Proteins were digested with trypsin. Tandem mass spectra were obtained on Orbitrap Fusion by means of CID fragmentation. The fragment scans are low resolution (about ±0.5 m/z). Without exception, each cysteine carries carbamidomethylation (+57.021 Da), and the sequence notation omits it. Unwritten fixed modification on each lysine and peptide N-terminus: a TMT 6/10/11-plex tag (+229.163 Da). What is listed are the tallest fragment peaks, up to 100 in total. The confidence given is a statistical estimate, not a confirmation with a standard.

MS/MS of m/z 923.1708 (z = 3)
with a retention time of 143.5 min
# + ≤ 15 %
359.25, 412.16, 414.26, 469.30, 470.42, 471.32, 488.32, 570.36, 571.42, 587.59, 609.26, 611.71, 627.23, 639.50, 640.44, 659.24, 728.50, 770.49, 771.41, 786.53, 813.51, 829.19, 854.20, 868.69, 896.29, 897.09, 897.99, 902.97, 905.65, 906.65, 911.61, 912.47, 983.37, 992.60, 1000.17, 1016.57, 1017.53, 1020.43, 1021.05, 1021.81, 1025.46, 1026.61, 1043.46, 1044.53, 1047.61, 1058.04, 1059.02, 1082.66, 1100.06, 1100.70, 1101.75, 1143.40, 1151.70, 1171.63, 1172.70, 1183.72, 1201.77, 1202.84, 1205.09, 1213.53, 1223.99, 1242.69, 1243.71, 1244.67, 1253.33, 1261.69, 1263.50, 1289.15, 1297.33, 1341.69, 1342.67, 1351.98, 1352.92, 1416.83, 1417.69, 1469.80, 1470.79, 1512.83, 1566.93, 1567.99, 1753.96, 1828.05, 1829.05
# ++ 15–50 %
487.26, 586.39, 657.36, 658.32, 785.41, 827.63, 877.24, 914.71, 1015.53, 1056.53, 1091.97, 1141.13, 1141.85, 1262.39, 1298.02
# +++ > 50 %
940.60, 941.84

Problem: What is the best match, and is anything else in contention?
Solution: ALGVSLGIPNAESQWTEGAAVQLAR
Conf.: very strong

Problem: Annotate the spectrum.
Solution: y3 at 359.25, b2 at 414.26, y4-H2O at 469.30, y4 at 487.26, y4 iso1 at 488.32, b4 at 570.36, b4 iso1 at 571.42, y5 at 586.39, y6 or b5 at 657.36, y7 at 728.50, b6 at 770.49, b6 iso1 at 771.41, y8 at 785.41, y8 iso1 at 786.53, b7 at 827.63, b15²⁺ at 877.24, y17-H2O²⁺ at 905.65, y17²⁺ at 914.71, b8 at 940.60, y10 at 1015.53, y10 iso1 at 1016.57, y20²⁺ or b19²⁺ at 1056.53, b20²⁺ at 1091.97, b21²⁺ at 1141.13, b10 at 1151.70, y11 at 1201.77, y11 iso1 at 1202.84, b22²⁺ at 1205.09, b23²⁺ at 1261.69, b24²⁺ at 1297.33, y13 at 1416.83, y13 iso1 at 1417.69, b14 at 1566.93, b14 iso1 at 1567.99

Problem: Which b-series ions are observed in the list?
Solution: b2, b4, b6, b7, b8, b10, b14, b15, b20, b21, b22, b23 and b24.

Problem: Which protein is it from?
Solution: Hydrogenase-like Nar1 protein (PAPYR_8084, A0ABQ8UGR6), residues 302 to 326.